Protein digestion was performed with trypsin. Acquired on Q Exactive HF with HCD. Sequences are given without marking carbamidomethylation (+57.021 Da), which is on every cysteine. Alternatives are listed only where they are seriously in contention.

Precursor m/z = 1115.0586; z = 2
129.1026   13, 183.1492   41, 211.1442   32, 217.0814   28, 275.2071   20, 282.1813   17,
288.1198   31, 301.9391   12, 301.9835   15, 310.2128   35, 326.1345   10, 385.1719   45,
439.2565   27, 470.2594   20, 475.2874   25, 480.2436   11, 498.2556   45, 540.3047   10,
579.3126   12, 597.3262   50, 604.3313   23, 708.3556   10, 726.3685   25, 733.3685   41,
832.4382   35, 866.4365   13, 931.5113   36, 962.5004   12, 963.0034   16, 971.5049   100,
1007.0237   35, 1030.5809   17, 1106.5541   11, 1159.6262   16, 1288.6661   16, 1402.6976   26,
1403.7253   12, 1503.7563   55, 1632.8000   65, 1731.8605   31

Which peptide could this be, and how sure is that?
- SEAPIVETNEEVVVEEAEKK: very high

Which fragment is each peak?
y1-H2O (129.1026), PI-CO internal (183.1492), PI internal (211.1442), b2 (217.0814), y2 (275.2071), API internal (282.1813), b3 (288.1198), PIV internal (310.2128), b4 (385.1719), PIVE internal (439.2565), a5 (470.2594), y4 (475.2874), b5-H2O (480.2436), b5 (498.2556), PIVET internal (540.3047), b6-H2O (579.3126), b6 (597.3262), y5 (604.3313), b7-H2O (708.3556), b7 (726.3685), y6 (733.3685), y7 (832.4382), y15++ (866.4365), y8 (931.5113), y17-H2O++ (962.5004), y17-H2O++ 13C (963.0034), y17++ (971.5049), y18++ (1007.0237), y9 (1030.5809), p-NH3++ (1106.5541), y10 (1159.6262), y11 (1288.6661), y12 (1402.6976), y13 (1503.7563), y14 (1632.8000), y15 (1731.8605)

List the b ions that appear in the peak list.
b2, b3, b4, b5, b6 and b7.